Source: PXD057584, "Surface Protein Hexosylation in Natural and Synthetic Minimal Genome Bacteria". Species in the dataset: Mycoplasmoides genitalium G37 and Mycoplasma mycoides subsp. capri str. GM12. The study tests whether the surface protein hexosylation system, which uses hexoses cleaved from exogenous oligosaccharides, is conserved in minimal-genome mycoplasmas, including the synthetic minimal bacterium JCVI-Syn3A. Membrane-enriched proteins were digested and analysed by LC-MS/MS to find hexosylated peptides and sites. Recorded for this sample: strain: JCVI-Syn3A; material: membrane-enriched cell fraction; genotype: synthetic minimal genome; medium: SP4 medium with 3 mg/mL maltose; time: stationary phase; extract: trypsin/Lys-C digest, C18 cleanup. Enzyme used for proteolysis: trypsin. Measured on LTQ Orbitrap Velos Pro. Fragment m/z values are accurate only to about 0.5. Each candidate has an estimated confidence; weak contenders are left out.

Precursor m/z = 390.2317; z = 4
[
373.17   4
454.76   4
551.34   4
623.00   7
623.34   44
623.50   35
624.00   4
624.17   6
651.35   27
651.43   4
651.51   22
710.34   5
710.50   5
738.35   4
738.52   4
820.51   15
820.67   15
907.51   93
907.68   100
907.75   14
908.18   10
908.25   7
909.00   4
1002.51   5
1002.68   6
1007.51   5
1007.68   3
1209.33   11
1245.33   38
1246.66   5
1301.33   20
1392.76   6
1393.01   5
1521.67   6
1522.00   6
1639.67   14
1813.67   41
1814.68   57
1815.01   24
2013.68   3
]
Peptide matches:
1) FKDFLSGVLYIKK	90%
Modifications: none
Monoisotopic mass: 1556.8967 Da
Precursor error: +0.7 ppm
Share of listed intensity explained: 30%
Bonds covered: 3 of 12
Labelled peaks:
[
373.17   4 = ?
454.76   4 = y8(2+)
551.34   4 = y4
623.00   7 = ?
623.34   44 = ?
623.50   35 = a5
624.00   4 = ?
624.17   6 = ?
651.35   27 = b5
651.43   4 = ?
651.51   22 = ?
710.34   5 = ?
710.50   5 = ?
738.35   4 = b6
738.52   4 = ?
820.51   15 = ?
820.67   15 = y7
907.51   93 = ?
907.68   100 = y8
907.75   14 = ?
908.18   10 = ?
908.25   7 = ?
909.00   4 = ?
1002.51   5 = ?
1002.68   6 = y9-H2O
1007.51   5 = b9
1007.68   3 = ?
1209.33   11 = ?
1245.33   38 = ?
1246.66   5 = ?
1301.33   20 = ?
1392.76   6 = ?
1393.01   5 = y12-H2O
1521.67   6 = ?
1522.00   6 = ?
1639.67   14 = ?
1813.67   41 = ?
1814.68   57 = ?
1815.01   24 = ?
2013.68   3 = ?
]